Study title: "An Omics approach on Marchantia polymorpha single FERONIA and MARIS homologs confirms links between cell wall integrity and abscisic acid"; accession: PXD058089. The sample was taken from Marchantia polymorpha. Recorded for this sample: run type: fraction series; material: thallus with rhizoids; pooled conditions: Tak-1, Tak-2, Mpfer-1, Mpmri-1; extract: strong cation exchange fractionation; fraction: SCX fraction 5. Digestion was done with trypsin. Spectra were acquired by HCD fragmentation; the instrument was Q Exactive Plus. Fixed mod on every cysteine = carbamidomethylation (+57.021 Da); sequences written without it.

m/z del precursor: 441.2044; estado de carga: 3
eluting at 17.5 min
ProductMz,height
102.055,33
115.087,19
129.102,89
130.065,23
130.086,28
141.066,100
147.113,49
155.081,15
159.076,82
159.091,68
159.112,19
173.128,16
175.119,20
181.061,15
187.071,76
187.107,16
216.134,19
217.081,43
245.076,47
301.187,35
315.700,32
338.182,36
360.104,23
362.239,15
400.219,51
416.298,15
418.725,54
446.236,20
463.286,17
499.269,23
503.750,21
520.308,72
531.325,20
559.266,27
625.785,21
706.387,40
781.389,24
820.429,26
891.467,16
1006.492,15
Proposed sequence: ADEDANWGTSKK [99%]
Calculated monoisotopic mass: 1320.5946 Da; Error: -2.4 ppm; Backbone bonds with an ion: 10 of 11; Stretches of unproven order: S10-K11
Identified fragments: 147.113 [y1] | 362.239 [y3] | 463.286 [y4] | 520.308 [y5] | 706.387 [y6] | 820.429 [y7] | 891.467 [y8] | 446.236 [y8²⁺] | 1006.492 [y9] | 503.750 [y9²⁺] | 625.785 [y11²⁺] | 187.071 [b2] | 129.102 [y1-H2O] | 130.086 [y1-NH3] | 559.266 [y10-H2O²⁺] | 159.076 [a2] | 216.134 [internal SK] | 217.081 [internal DE-CO] | 245.076 [internal DE] | 360.104 [internal DED] | 102.055 [imm E] | 159.091 [imm W]